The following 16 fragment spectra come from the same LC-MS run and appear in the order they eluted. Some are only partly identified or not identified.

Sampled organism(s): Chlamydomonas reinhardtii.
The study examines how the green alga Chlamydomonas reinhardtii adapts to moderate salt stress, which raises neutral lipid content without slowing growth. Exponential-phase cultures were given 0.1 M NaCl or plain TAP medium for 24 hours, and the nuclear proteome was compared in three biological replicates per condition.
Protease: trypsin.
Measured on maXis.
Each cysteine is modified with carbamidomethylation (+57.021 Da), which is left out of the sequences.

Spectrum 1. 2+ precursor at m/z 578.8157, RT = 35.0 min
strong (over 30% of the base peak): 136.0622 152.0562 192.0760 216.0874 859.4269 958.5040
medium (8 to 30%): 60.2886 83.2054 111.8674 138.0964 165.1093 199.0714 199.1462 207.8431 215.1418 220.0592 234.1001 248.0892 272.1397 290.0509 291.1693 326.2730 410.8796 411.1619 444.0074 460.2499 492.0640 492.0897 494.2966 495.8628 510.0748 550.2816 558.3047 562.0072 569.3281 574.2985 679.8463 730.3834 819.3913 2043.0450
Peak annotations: b2 at 199.1462, y4 at 460.2499, y5 at 574.2985, y7 at 730.3834, y8 at 859.4269, y9 at 958.5040
Peptide: VVVEGVNQGQK (confidence 99%)

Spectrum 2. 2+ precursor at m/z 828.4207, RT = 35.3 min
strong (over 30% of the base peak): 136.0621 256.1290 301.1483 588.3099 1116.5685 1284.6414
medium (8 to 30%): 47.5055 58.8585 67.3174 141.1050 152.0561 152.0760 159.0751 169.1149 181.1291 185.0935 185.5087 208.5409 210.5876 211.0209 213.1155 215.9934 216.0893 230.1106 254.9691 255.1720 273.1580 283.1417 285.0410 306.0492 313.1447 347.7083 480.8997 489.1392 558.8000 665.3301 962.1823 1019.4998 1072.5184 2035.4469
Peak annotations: b2 at 159.0751, b3 at 230.1106, int. PGT at 256.1290, b4-H2O at 283.1417, b4 at 301.1483, y6 at 588.3099, y11 at 1019.4998, y12 at 1116.5685, y14 at 1284.6414
Peptide: SAAAAPAPGTTATPGTTGR (confidence 90%)

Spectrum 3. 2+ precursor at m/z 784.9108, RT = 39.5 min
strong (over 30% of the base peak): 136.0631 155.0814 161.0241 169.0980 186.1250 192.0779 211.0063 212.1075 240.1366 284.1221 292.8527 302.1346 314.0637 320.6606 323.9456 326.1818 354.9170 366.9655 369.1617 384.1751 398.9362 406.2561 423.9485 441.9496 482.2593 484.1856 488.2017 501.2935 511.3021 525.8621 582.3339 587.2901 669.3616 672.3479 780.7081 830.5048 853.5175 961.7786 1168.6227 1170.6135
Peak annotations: b2-H2O at 155.0814, b3-H2O at 284.1221, b3 at 302.1346, y4 at 501.2935, y8 at 853.5175, y11 at 1168.6227
Peptide: ATEVDAEPAAIEKPK (confidence 90%)

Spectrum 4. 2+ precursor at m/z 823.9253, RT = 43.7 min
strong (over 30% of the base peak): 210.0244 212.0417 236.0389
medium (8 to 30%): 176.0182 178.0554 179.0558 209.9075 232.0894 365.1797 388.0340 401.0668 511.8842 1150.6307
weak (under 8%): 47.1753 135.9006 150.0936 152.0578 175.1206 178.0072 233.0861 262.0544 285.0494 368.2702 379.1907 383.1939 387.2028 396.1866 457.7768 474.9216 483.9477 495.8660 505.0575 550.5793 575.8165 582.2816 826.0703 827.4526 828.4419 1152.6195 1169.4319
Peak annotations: y1 at 175.1206, b4-H2O at 365.1797, b4 at 383.1939, y10^2 at 575.8165, y10 at 1150.6307
Peptide: [Gln->pyro-Glu]-QAVTNPTNTVYATKR (confidence 60%)

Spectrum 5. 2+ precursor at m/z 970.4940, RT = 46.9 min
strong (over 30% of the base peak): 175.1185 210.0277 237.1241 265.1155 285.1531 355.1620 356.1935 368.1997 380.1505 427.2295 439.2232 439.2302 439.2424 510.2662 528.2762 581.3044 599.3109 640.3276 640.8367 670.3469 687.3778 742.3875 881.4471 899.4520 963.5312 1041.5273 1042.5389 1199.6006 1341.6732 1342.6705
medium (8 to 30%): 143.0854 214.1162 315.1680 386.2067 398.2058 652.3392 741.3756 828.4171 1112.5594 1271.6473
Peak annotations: y1 at 175.1185, b3 at 214.1162, b4 at 285.1531, int. AAPD at 355.1620, b5 at 356.1935, b6 at 427.2295, b7-H2O at 510.2662, b7 at 528.2762, b8-H2O at 581.3044, b8 at 599.3109, b9-H2O at 652.3392, b9 at 670.3469, y7 at 687.3778, b10 at 741.3756, b11 at 828.4171, b12-H2O at 881.4471, b12 at 899.4520, b14 at 1041.5273, b14+i at 1042.5389, y12 at 1112.5594, y13 at 1199.6006, y15 at 1341.6732, y15+i at 1342.6705
Peptide: AAAAAATAAASAAAPDAAVAAER (confidence 99%)

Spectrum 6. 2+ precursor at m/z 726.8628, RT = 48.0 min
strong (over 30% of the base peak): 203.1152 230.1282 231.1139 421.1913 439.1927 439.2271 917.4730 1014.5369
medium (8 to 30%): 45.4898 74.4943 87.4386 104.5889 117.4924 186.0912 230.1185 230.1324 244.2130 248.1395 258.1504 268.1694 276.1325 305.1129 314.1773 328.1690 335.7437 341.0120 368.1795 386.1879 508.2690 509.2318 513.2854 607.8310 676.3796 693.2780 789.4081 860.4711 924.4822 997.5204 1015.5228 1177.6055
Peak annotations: a2 at 248.1395, b2 at 276.1325, b3-H2O at 421.1913, b3 at 439.1927, int. PGAGGV at 439.2271, y9 at 789.4081, y10 at 860.4711, y11 at 917.4730, y12-NH3 at 997.5204, y12 at 1014.5369, y13 at 1177.6055
Peptide: QFYPGAGGVAGVSSR (confidence 90%)

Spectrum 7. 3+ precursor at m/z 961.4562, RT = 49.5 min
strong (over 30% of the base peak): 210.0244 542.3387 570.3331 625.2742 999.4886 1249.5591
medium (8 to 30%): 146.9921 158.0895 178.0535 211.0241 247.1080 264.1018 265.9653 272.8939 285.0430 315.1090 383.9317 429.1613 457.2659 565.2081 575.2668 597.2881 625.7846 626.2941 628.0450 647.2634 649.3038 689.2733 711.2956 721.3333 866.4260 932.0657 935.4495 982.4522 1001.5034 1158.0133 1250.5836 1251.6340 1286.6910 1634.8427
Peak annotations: y4-NH3^2 at 158.0895, a5 at 542.3387, b5 at 570.3331, y12^2 at 625.2742, y9 at 935.4495, y12 at 1249.5591, b12 at 1251.6340
Peptide: TRAQLPGNCPVGPDGLPGCPYNTQAGGK (confidence 60%)

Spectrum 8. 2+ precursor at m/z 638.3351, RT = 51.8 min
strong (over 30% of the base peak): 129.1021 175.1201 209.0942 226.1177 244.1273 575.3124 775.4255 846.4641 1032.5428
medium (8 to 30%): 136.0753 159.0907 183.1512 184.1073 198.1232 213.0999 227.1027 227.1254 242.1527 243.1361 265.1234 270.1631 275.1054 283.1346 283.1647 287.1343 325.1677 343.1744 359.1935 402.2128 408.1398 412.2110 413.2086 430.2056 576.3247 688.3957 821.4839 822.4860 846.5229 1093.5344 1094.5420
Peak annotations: Imm-W at 159.0907, y1 at 175.1201, b2-H2O at 226.1177, b2-NH3 at 227.1027, b2 at 244.1273, y2-NH3 at 287.1343, int. ASIS at 359.1935, a3 at 402.2128, b3 at 430.2056, y5 at 575.3124, y6 at 688.3957, y7 at 775.4255, y8 at 846.4641, y9 at 1032.5428
Peptide: DKWASISALER (confidence 99%)

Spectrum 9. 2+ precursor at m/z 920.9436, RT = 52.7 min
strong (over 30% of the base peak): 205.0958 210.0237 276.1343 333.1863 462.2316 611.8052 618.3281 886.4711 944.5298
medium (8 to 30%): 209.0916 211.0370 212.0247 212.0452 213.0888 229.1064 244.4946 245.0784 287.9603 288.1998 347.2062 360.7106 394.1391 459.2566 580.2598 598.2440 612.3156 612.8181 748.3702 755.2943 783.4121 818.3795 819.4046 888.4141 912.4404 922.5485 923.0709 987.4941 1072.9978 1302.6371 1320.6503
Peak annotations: b2 at 205.0958, b3 at 276.1343, y3 at 333.1863, y4 at 462.2316, y11^2 at 611.8052, y5 at 618.3281, y8-NH3 at 888.4141, precursor-NH3^2 at 912.4404, y9-NH3 at 987.4941
Peptide: FGAVEDAFVATDRETGR (confidence 90%)

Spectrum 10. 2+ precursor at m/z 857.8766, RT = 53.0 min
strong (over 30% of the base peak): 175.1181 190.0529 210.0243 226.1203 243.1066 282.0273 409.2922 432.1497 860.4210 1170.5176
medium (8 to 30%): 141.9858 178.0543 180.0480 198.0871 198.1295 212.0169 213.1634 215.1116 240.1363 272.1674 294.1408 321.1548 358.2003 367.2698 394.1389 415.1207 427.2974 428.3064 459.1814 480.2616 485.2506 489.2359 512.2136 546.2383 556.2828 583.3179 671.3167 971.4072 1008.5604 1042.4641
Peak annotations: y1 at 175.1181, b1 at 190.0529, y2-NH3 at 321.1548, b3-NH3 at 415.1207, b3 at 432.1497, y3 at 485.2506, y4 at 556.2828, y5 at 671.3167, y8 at 971.4072, y9 at 1042.4641, y11 at 1170.5176
Peptide: [Acetyl]-M[Oxidation]QNIGAANADDAFYR (confidence 99%)

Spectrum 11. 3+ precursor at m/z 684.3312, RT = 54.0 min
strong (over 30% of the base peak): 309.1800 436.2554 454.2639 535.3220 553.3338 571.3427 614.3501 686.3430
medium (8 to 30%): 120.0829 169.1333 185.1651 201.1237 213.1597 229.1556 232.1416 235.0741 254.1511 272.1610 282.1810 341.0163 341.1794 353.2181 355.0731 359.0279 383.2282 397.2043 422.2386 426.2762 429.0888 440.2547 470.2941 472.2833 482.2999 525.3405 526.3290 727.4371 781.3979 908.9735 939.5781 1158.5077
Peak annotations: Imm-F at 120.0829, y2 at 232.1416, b2 at 235.0741, y15^2 at 908.9735
Peptide: SM[Oxidation]QQEFRPVTVEELEGR (confidence 60%)

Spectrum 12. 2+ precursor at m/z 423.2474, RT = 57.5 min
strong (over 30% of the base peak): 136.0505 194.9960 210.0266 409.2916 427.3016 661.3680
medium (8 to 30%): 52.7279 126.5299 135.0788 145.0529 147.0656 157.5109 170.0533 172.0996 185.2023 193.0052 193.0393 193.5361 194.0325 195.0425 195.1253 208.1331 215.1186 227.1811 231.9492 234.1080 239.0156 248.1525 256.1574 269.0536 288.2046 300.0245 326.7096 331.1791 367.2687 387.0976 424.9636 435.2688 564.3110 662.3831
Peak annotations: y2 at 288.2046, y3 at 435.2688, y4 at 564.3110, y5 at 661.3680
Peptide: ALPEFLR (confidence 90%)

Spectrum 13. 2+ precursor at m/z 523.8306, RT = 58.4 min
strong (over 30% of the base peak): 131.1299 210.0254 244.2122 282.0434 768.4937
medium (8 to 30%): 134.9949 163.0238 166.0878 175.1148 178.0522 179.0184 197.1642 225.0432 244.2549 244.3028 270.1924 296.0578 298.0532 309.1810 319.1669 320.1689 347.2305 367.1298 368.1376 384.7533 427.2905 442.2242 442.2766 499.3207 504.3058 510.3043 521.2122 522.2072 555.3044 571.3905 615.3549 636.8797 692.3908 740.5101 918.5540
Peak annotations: y5-H2O^2 at 309.1810, b8-NH3^2 at 442.2766, y8 at 918.5540
Peptide: KAIVDLLFK (confidence 60%)

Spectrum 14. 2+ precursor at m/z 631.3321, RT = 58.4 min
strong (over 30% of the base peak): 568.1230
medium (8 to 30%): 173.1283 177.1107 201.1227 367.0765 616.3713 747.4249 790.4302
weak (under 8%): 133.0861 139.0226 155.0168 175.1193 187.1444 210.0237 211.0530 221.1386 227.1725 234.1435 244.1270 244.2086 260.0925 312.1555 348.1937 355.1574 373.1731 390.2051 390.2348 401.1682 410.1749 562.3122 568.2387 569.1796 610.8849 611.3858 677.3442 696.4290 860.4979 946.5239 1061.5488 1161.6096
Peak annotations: a2 at 173.1283, b2 at 201.1227, y2 at 234.1435, y3 at 348.1937, b4-H2O at 355.1574, b4 at 373.1731, y5 at 562.3122, y6 at 677.3442, y7 at 790.4302, y9 at 946.5239, y10 at 1061.5488
Peptide: SLDGVLDTLNSK (confidence 99%)

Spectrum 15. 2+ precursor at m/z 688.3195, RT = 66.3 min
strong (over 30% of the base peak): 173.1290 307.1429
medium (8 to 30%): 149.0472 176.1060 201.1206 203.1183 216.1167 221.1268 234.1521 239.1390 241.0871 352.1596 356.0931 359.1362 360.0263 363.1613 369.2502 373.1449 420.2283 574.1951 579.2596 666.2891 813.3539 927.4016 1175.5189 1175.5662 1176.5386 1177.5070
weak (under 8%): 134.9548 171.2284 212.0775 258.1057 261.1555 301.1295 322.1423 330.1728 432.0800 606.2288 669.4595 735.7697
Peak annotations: a2 at 173.1290, b2 at 201.1206, y2 at 307.1429, int. FTN at 363.1613, y3 at 420.2283, y9-H2O^2 at 579.2596, y5 at 666.2891, y6 at 813.3539, y7 at 927.4016, y9 at 1175.5189
Peptide: TVFTNFMDLCK (confidence 99%)

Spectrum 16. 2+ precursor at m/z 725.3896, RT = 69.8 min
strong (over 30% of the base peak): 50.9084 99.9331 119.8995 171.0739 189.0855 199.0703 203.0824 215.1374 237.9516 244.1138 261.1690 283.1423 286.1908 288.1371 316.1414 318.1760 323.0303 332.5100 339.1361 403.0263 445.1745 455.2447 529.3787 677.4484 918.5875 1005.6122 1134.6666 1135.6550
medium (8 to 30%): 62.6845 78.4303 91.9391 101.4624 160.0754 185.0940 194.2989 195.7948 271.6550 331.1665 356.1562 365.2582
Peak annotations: b2 at 185.0940, y2-NH3 at 286.1908, a3 at 288.1371, b4 at 445.1745, y4 at 529.3787, y7 at 918.5875, y8 at 1005.6122, y9 at 1134.6666
Peptide: [Acetyl]-AAMESELFLLKR (confidence 90%)